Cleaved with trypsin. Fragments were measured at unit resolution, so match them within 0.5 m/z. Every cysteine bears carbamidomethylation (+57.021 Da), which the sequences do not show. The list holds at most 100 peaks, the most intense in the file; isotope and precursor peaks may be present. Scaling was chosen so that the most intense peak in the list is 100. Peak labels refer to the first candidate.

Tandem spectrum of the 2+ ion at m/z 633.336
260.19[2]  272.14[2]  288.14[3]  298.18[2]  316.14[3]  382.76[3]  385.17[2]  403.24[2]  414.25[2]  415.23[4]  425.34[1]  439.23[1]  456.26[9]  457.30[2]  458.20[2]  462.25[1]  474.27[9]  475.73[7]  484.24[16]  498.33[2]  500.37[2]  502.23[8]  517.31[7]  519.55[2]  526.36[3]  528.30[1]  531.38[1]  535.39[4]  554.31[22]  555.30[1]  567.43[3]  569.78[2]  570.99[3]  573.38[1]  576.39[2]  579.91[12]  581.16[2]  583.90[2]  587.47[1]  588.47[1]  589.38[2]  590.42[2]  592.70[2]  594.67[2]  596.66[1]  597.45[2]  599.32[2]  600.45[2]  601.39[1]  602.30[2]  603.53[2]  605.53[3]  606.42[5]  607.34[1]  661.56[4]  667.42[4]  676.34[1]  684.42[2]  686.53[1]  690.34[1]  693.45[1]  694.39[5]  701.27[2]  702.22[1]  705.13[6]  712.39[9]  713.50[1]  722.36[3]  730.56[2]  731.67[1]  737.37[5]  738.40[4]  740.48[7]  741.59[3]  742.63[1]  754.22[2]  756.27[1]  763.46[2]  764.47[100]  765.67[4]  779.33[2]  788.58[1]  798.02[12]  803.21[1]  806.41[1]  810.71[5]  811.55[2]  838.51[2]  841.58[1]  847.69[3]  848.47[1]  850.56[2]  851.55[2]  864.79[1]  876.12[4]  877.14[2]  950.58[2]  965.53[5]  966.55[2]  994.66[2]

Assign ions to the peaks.
272.14 (y2), 457.30 (y4), 554.31 (y5), 667.42 (y6), 764.47 (y7), 382.76 (y7++), 950.58 (y8), 526.36 (y9++), 316.14 (b3), 502.23 (b4), 599.32 (b5), 712.39 (b6), 298.18 (b3-H2O), 484.24 (b4-H2O), 694.39 (b6-H2O), 288.14 (a3), 474.27 (a4), 555.30 (y5 13C), 713.50 (b6 13C)

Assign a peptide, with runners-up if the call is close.
1. VDTWPLPANPR, probability 99%

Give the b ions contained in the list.
b3, b4, b5 and b6.

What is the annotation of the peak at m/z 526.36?
The peak at m/z 526.36 belongs to y9++, i.e. the last 9 residues (TWPLPANPR), charge 2+.

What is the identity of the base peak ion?
The peak at m/z 764.47 is assigned to y7, which represents the last 7 residues (PLPANPR), charge 1+.